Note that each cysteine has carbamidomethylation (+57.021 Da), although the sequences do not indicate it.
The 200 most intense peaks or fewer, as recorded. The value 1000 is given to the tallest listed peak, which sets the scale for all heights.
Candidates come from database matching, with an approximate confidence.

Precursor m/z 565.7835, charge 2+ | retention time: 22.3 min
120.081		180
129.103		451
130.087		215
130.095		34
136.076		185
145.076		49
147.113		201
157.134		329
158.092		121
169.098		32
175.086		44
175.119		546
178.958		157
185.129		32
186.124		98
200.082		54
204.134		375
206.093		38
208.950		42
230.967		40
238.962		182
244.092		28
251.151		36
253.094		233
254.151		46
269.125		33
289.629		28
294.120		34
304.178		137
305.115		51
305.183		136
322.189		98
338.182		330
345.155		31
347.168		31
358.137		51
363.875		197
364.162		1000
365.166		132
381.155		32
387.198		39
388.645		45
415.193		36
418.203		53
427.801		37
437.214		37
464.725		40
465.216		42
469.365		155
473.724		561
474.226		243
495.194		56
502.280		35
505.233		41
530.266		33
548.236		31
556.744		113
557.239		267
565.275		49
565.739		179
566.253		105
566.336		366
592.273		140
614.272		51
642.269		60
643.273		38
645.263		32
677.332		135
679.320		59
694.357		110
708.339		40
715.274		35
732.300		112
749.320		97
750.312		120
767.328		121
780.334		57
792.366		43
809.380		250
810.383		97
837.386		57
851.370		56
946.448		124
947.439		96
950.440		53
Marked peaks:
ion	m/z
y1	147.113
y2	204.134
y6	694.357
y7	809.380
y8	946.448
y8++	473.724
y9++	530.266
b2	185.129
b3	322.189
b4	437.214
b6	679.320
y1-H2O	129.103
y1-NH3	130.087
y2-H2O	186.124
y6-NH3	677.332
y7-NH3	792.366
y8-H2O++	464.725
y8-NH3++	465.216
b3-H2O	304.178
b5-NH3	548.236
a2	157.134
internal-DQN	358.137
internal-HDQ	381.155
internal-HDQN	495.194
imm(F)	120.081
y8++ M+1	474.226
y7 M+1	810.383
Ranking: {"AIHDQNFTGK": "99%"}
Elemental formula: C49H75N15O16; Calculated monoisotopic mass: 1129.5516 Da; Mass error: +0.7 ppm; Explained intensity: 38%; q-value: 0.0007; Residues whose order the peaks leave open: Q5-N6, F7-T8

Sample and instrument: The sample was prepared from Arabidopsis thaliana. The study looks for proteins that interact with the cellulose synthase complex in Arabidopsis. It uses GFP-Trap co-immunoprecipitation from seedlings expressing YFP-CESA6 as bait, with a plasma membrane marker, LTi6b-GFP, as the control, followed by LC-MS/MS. The proteins were cleaved with trypsin. Acquisition: HCD on Q Exactive.